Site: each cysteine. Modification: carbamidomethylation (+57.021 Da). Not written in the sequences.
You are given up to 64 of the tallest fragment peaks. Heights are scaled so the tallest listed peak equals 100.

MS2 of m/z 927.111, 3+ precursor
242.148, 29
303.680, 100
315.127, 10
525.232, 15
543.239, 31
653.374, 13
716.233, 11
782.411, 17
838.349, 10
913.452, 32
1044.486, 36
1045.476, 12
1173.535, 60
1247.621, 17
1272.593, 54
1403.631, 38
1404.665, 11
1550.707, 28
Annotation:
653.374  y6
782.411  y7 +E
1044.486  y9 +MM
1173.535  y10 +E
1272.593  y11 +V
1403.631  y12 +M
1550.707  y13 +F
242.148  b3 +IGA
543.239  b6 +ADD
913.452  b10
525.232  b6-18
315.127  int EAN
Best match: IGAADDLISGQSTFMVEMMEANHAIK, very likely, 90%
Molecular formula: C118H191N31O40S3
Theoretical neutral mass: 2778.3027 Da
Explained intensity: 69%
Protein: DNA mismatch repair protein MutS (mutS, Q8DRW8)
Measured neutral mass: 2778.311 Da
Order taken from the database: I1-A3, A4-D6, L7-G10, Q11-T13, A21-K26

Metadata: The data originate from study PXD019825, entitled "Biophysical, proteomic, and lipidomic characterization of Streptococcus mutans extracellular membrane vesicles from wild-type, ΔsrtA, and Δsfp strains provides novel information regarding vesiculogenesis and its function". The biological material was derived from Streptococcus mutans serotype C. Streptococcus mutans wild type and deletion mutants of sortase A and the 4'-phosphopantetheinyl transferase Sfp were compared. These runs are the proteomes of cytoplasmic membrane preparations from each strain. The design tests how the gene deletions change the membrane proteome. Sample conditions: material: cytoplasmic membrane; medium: Terleckyj defined medium; genotype: wild type. Peptides were produced with trypsin as the protease. Instrument used: Q Exactive HF.